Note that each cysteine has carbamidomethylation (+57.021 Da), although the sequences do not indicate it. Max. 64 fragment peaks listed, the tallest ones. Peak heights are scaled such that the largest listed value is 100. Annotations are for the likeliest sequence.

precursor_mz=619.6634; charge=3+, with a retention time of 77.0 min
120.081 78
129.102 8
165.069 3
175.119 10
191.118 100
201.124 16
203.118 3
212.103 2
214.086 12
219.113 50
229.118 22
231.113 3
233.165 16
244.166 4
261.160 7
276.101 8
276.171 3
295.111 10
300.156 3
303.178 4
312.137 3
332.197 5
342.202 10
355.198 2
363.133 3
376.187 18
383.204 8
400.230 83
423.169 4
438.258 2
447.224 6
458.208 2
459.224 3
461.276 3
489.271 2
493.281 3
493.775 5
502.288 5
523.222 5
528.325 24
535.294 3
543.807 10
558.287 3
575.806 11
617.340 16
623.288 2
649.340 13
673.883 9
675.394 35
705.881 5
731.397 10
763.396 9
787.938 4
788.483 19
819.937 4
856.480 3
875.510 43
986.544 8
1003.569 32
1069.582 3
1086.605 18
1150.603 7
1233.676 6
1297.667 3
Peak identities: 120.081 -> F immonium, 175.119 -> y1, 191.118 -> a2, 201.124 -> SL internal, 219.113 -> b2, 229.118 -> LD internal, 233.165 -> FL-CO internal, 261.160 -> FL internal, 276.101 -> M[+15.9949]Q internal, 276.171 -> FK internal, 295.111 -> FM[+15.9949] internal, 303.178 -> y3, 332.197 -> b3, 342.202 -> LDL internal, 363.133 -> M[+15.9949]QS internal, 376.187 -> FLD internal, 383.204 -> y4-NH3, 400.230 -> y4, 423.169 -> FM[+15.9949]Q internal, 438.258 -> y8²⁺, 447.224 -> b4, 489.271 -> FLDL internal, 493.281 -> y9-H2O²⁺, 493.775 -> y9-NH3²⁺, 502.288 -> y9²⁺, 523.222 -> DLFM[+15.9949] internal, 528.325 -> y5, 543.807 -> y10-CH4SO²⁺, 575.806 -> y10²⁺, 617.340 -> y11-CH4SO²⁺, 649.340 -> y11²⁺, 673.883 -> y12-CH4SO²⁺, 675.394 -> y6, 705.881 -> y12²⁺, 731.397 -> y13-CH4SO²⁺, 763.396 -> y13²⁺, 787.938 -> y14-CH4SO²⁺, 788.483 -> y7, 819.937 -> y14²⁺, 875.510 -> y8, 986.544 -> y9-NH3, 1003.569 -> y9, 1086.605 -> y10-CH4SO, 1150.603 -> y10, 1233.676 -> y11-CH4SO, 1297.667 -> y11
Candidate peptides:
  AFLDLFM[+15.9949]QSLFKPGAR, 0.99
Mods: oxidation on M7
Calculated monoisotopic mass: 1855.9655 Da
Precursor mass error: +1.6 ppm
Share of listed intensity explained: 92%
Backbone bonds with an ion: 13 of 15
Protein match: Negative elongation factor C/D (NELFCD, Q8IXH7)

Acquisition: The sample under study is from Homo sapiens. The sample: clinical group: histologically normal; time: fetal; material: gut; extract: basic reversed-phase peptide fractionation; method: basic reversed-phase fractionation, LTQ Orbitrap Elite; fraction: 05. Which fragmentation method? HCD.